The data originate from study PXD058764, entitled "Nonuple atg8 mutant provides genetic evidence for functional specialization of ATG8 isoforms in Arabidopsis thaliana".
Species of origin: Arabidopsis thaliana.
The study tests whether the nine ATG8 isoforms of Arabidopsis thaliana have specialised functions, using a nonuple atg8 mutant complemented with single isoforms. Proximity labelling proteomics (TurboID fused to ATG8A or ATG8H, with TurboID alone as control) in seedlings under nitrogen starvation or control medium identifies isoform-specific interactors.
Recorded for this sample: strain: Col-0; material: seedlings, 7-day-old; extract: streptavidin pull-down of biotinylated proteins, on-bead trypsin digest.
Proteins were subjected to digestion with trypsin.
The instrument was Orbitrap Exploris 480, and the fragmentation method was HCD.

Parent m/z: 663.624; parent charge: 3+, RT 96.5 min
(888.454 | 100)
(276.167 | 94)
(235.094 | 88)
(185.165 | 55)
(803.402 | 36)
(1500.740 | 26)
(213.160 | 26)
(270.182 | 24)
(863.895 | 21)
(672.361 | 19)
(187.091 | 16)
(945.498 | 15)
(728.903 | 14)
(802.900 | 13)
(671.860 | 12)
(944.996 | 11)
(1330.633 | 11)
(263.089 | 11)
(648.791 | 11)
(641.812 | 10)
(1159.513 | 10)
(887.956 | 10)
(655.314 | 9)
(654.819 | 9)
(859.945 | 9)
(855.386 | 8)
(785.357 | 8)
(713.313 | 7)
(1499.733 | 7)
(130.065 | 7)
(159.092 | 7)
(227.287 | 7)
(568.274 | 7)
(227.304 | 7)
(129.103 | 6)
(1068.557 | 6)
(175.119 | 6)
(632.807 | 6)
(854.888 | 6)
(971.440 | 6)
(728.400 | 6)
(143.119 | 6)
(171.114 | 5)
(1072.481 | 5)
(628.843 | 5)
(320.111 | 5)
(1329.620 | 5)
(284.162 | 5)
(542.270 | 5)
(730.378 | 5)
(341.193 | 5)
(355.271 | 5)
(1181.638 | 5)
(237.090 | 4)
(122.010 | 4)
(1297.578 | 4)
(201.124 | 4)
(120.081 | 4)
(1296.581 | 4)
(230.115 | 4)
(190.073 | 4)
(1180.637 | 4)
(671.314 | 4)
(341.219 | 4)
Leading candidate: C[+45.9877]ISTIEHSTWNESNHGK (very high, 99%)
Modified residues: methylthio (MMTS) blocking on C1
Molecular formula: C82H125N25O29S2
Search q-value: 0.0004
Precursor neutral mass: 1987.850 Da
Termini: one end was not made by the enzyme
Order taken from the database: C1-I2, S3-I5, S13-N14, H15-K17
Annotation: a1+ 122.01 | y1-H2O+ 129.10 | imm(W) 159.09 | a2+ 235.09 | b2+ 263.09 | y3+ 341.19 | y5+ 542.27 | y11++ 648.79 | y6+ 671.31 | y12++ 713.31 | y7+ 785.36 | y15-H2O++ 854.89 | y15-NH3++ 855.39 | y15++ 863.90 | y8+ 971.44 | y9+ 1072.48 | y10+ 1159.51 | y11+ 1296.58 | y11+ isotope 1297.58